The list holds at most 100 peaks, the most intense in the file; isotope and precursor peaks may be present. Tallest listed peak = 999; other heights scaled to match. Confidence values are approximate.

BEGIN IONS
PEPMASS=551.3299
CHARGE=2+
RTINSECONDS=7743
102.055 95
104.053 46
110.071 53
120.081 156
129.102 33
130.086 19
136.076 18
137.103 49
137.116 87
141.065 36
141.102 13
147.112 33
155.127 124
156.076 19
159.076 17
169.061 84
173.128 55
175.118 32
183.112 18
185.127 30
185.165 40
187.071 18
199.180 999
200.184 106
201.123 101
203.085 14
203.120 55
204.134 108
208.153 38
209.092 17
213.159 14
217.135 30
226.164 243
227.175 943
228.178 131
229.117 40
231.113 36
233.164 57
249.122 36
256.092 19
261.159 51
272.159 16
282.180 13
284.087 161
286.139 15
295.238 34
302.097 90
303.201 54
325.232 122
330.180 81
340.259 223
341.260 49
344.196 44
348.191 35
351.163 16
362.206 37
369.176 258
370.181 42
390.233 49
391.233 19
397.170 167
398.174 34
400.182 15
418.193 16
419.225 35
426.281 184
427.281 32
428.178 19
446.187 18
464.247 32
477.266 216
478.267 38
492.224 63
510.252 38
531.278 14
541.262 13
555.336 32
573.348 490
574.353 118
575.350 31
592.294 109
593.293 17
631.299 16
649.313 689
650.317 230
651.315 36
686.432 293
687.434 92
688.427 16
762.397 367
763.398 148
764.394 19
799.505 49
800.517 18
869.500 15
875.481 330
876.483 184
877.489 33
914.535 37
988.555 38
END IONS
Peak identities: y1-18 (129.10) | y1-17 (130.09) | y1 (147.11) | a2 (199.18) | a2 13C (200.18) | y2 (204.13) | b2 (227.18) | b2 13C (228.18) | internal IGN[Deamidated] (286.14) | y3 (303.20) | b3 (340.26) | b3 13C (341.26) | y4 (390.23) | y4 13C (391.23) | y5 (477.27) | y5 13C (478.27) | y6 (592.29) | y6 13C (593.29) | y7-18 (631.30) | y7 (649.31) | y7 13C (650.32) | y7 13C2 (651.32) | y8 (762.40) | y8 13C (763.40) | y9 (875.48) | y9 13C (876.48) | y9 13C2 (877.49)
First choice: ILIIGN[Deamidated]SSVGK
Confidence: 35%
Also possible: LLIIGN[Deamidated]SSVGK (30%); LLLIGN[Deamidated]SSVGK (30%)
Leucine and isoleucine cannot be told apart here.
Precursor neutral mass: 1100.645 Da

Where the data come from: Sample origin: Homo sapiens. Sample details: material: prostate tissue (FFPE radical prostatectomy); extract: whole cell protein extract, SAX fractionated; method: Super-SILAC spike-in reference, Q Exactive. Digested with trypsin. The technique used to fragment the peptides was HCD.